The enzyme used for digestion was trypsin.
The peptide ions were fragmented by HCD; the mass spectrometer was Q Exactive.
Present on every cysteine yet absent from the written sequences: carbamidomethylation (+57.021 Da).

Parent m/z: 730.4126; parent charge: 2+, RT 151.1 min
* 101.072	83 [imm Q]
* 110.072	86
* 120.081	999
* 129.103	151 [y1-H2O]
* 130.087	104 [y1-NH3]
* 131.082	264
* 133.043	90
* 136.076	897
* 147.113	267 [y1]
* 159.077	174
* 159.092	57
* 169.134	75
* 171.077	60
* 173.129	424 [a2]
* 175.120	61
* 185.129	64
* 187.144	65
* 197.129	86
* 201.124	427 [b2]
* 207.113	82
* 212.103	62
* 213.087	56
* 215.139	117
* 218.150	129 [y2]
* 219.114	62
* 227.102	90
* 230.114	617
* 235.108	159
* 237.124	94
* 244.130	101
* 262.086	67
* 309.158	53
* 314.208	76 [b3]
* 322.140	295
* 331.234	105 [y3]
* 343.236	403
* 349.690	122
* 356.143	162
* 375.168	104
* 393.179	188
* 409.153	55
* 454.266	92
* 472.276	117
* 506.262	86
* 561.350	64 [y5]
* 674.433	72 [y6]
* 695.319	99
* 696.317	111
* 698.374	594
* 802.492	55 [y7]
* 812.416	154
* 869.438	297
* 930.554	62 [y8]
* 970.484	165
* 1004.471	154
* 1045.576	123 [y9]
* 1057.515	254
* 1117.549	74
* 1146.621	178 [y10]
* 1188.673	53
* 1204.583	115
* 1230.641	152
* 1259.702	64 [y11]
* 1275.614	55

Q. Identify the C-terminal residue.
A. Lysine (K)

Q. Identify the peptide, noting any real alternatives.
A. SLLTDQQLMVIAK
Confidence in the match: very strong, 99%
Probably co-isolated: SAYALCTFAFSTGNPEEPVK, charge 3, m/z 730.35; its peaks: b2 159.077, b3 322.140, y3 343.236, b4 393.179, y4 472.276, b5 506.262, y6 698.374, y7 812.416, y8 869.438, y9 970.484, y10 1057.515, y11 1204.583